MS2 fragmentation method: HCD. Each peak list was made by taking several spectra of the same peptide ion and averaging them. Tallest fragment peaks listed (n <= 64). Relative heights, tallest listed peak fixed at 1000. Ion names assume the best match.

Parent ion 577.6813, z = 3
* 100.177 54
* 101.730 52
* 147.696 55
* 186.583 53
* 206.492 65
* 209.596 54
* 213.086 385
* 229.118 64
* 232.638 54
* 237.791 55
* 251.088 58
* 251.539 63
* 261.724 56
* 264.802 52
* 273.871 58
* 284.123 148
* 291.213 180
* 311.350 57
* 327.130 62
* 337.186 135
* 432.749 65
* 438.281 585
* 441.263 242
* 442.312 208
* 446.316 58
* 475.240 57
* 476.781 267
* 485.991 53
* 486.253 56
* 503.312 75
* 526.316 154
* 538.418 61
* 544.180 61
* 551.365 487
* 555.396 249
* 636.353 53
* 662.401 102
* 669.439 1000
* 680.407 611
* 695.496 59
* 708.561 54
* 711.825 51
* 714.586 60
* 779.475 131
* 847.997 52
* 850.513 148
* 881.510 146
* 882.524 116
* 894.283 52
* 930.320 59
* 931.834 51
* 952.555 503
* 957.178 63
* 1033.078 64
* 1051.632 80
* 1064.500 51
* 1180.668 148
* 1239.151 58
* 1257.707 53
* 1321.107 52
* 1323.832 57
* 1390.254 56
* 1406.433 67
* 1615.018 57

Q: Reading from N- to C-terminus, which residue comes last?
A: Lysine [K].

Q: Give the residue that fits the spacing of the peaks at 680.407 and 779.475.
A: The difference is 99.068, which corresponds to valine (V), residue mass 99.068.

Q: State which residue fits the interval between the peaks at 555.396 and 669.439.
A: The distance between the peaks is 114.043, which fits the residue mass of asparagine (N), 114.043.

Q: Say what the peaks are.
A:
y1 +K(+144.10)	291.213
y2 +F	438.281
y3 +L	551.365
y4 +E	680.407
y5 +V	779.475
y6 +A	850.513
b3 +(+144.10)-LLA	442.312
b4 +L	555.396
b5 +N	669.439
b7 +PD	881.510
b8 +A	952.555
b9 +V	1051.632
b10 +E	1180.668
y4-H2O	662.401
y10-H2O++	636.353
int. PD	213.086
int. VE	229.118
int. PDA	284.123
int. NPD	327.130
b7 M+1	882.524

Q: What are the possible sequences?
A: (+144.10)-LLALNPDAVELFK(+144.10), probability 0.99